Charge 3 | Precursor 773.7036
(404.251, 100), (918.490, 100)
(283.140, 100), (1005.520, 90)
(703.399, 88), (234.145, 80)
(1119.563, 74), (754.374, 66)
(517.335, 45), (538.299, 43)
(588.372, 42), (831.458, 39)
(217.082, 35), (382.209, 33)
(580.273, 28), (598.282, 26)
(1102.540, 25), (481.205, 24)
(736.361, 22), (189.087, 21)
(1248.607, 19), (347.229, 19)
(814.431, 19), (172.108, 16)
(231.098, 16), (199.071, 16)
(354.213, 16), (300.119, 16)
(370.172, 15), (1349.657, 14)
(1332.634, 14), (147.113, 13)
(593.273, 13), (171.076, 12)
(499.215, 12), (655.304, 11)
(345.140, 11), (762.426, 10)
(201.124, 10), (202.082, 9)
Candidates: {"ESPGQVGVSETENSSQDALGLSK": 0.99}
Formula: C94H155N27O41 | Calculated monoisotopic mass: 2318.0874 Da | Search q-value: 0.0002 | From protein: Liprin-alpha 1 (Ppfia1, B8QI33) | Residues whose order the peaks leave open: E1-S2, P3-Q5, S9-E10
What each peak is: y1 at 147.11; a2 at 189.09; b2-H2O at 199.07; LS internal at 201.12; NS internal at 202.08; b2 at 217.08; ET internal at 231.10; y2 at 234.15; PGQ internal at 283.14; TEN internal at 345.14; y3 at 347.23; SPGQ internal at 370.17; PGQV internal at 382.21; y4 at 404.25; b5-H2O at 481.21; b5 at 499.22; y5 at 517.34; PGQVGV internal at 538.30; b6-H2O at 580.27; y6 at 588.37; b6 at 598.28; b7 at 655.30; y7 at 703.40; b8-H2O at 736.36; b8 at 754.37; y8-NH3 at 814.43; y8 at 831.46; y9 at 918.49; y10 at 1005.52; y11-NH3 at 1102.54; y11 at 1119.56; y12 at 1248.61; y13-NH3 at 1332.63; y13 at 1349.66

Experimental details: Origin (species): Mus musculus. Sample details: material: RNA pull-down eluate from differentiated neuronal cell lysate; extract: desthiobiotinylated RNA affinity purification. Enzymatic digestion was performed using trypsin. Instrument used: Q Exactive HF. Fragments with a clear isotope pattern were recalculated as singly charged ions.